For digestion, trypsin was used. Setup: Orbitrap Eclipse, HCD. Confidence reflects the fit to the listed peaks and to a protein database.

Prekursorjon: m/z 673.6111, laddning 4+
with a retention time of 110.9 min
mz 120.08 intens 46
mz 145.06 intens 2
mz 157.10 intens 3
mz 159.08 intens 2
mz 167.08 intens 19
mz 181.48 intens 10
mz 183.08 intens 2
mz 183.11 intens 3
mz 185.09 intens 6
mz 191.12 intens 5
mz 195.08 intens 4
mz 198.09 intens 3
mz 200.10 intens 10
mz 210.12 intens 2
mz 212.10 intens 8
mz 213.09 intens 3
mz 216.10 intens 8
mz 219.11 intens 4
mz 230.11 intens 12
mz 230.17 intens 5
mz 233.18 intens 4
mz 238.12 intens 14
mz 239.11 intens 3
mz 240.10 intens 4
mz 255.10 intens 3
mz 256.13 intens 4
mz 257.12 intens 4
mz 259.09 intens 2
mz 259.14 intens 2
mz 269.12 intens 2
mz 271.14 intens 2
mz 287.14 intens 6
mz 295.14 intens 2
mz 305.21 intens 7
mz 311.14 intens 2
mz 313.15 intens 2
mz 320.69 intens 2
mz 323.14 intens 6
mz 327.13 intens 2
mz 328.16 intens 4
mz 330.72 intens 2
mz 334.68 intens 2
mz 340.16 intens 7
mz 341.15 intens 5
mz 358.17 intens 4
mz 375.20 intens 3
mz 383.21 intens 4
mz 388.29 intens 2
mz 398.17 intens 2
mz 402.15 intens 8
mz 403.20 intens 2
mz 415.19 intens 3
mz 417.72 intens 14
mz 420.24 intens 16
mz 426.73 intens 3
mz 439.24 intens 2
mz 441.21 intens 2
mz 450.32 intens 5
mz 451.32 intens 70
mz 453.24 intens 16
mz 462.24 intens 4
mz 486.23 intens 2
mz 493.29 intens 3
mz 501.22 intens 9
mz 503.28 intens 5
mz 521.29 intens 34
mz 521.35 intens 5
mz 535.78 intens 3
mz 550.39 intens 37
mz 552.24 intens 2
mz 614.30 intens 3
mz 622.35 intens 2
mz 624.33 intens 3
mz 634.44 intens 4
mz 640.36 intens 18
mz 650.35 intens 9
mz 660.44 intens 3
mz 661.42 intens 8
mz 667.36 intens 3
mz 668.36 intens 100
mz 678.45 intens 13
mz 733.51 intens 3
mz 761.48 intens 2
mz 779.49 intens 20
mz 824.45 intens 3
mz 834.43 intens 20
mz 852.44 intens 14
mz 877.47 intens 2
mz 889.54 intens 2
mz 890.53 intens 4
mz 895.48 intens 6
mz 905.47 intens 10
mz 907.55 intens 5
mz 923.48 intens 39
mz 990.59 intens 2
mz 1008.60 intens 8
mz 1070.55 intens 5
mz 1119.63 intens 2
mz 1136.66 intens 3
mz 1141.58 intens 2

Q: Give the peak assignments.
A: y1 +K(+304.21) (451.32), y2 +V (550.39), y3 +Q (678.45), y4 +T (779.49), y5 +Q (907.55), y6 +T (1008.60), y7 +Q (1136.66), b1 +(+304.21)-D (420.24), b2 +T (521.29), b3 +F (668.36), b5 +PS (852.44), b6 +A (923.48), b7 +F (1070.55), b8 +A (1141.58), y3-18 (660.44), y3-17 (661.42), y4-18 (761.48), y5-18 (889.54), y5-17 (890.53), y6-18 (990.59), y7-17 (1119.63), b2-18 (503.28), b3-18 (650.35), b5-18 (834.43), b6-18 (905.47), a2 (493.29), a3 (640.36), a5 (824.45), a6 (895.48), int(SG) (145.06), int(PS-28) (157.10), int(SA) (159.08), int(PS-18) (167.08), int(PS) (185.09), int(AF-28) (191.12), int(ASG-18) (198.09), int(AQ) (200.10), int(QT-18) (212.10), int(ASG) (216.10), int(AF) (219.11), int(QT) (230.11), int(PSA-18) (238.12), int(PSA) (256.13), int(QQ) (257.12), int(AAQ) (271.14), int(ASGA) (287.14), int(AQQ) (328.16), int(QQT-18) (340.16), int(QQT) (358.17), int(FPSA) (403.20), int(QQTQ) (486.23), immonium F (120.08), intact tag (305.21)

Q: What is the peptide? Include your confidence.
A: (+304.21)-DTFPSAFASGAAQQTQTQVK(+304.21) (confident, 99%)